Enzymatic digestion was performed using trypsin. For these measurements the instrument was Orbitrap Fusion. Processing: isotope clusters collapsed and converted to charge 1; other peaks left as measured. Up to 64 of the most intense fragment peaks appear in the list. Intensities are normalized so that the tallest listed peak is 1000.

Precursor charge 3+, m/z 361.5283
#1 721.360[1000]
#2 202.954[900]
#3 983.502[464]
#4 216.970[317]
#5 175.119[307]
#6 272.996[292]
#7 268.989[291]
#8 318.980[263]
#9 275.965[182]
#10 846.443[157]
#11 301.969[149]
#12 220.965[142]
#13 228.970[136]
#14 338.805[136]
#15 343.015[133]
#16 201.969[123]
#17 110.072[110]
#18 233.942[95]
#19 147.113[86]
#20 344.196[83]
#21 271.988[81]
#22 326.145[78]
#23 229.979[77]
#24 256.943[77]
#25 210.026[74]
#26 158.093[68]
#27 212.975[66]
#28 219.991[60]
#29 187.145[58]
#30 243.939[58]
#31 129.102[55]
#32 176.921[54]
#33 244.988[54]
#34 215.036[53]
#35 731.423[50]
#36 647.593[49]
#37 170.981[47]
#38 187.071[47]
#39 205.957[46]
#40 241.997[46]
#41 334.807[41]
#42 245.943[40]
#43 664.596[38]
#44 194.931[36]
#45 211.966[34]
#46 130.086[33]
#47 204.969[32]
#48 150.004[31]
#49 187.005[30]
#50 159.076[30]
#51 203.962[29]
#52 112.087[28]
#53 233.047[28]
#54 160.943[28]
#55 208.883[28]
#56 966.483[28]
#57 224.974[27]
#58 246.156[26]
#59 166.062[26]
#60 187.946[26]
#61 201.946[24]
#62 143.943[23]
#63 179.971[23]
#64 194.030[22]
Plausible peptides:
- VHDREVATR (confidence 90%)
Modified residues: none
Molecular formula: C44H75N17O15
Error: +0.2 ppm
Bonds covered: 4 of 8
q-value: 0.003
Measured neutral mass: 1081.563 Da
Stretches of unproven order: R4-T8
Fragment annotation:
#1 721.360[1000] [none]
#2 202.954[900] [none]
#3 983.502[464] [y8]
#4 216.970[317] [none]
#5 175.119[307] [y1]
#6 272.996[292] [none]
#7 268.989[291] [none]
#8 318.980[263] [none]
#9 275.965[182] [none]
#10 846.443[157] [y7]
#11 301.969[149] [none]
#12 220.965[142] [none]
#13 228.970[136] [none]
#14 338.805[136] [none]
#15 343.015[133] [none]
#16 201.969[123] [none]
#17 110.072[110] [imm H]
#18 233.942[95] [none]
#19 147.113[86] [none]
#20 344.196[83] [none]
#21 271.988[81] [none]
#22 326.145[78] [none]
#23 229.979[77] [none]
#24 256.943[77] [none]
#25 210.026[74] [none]
#26 158.093[68] [y1-17]
#27 212.975[66] [none]
#28 219.991[60] [none]
#29 187.145[58] [none]
#30 243.939[58] [none]
#31 129.102[55] [none]
#32 176.921[54] [none]
#33 244.988[54] [none]
#34 215.036[53] [none]
#35 731.423[50] [y6]
#36 647.593[49] [none]
#37 170.981[47] [none]
#38 187.071[47] [none]
#39 205.957[46] [none]
#40 241.997[46] [none]
#41 334.807[41] [none]
#42 245.943[40] [none]
#43 664.596[38] [none]
#44 194.931[36] [none]
#45 211.966[34] [none]
#46 130.086[33] [none]
#47 204.969[32] [none]
#48 150.004[31] [none]
#49 187.005[30] [none]
#50 159.076[30] [none]
#51 203.962[29] [none]
#52 112.087[28] [imm R-17]
#53 233.047[28] [none]
#54 160.943[28] [none]
#55 208.883[28] [none]
#56 966.483[28] [y8-17]
#57 224.974[27] [none]
#58 246.156[26] [none]
#59 166.062[26] [none]
#60 187.946[26] [none]
#61 201.946[24] [none]
#62 143.943[23] [none]
#63 179.971[23] [none]
#64 194.030[22] [none]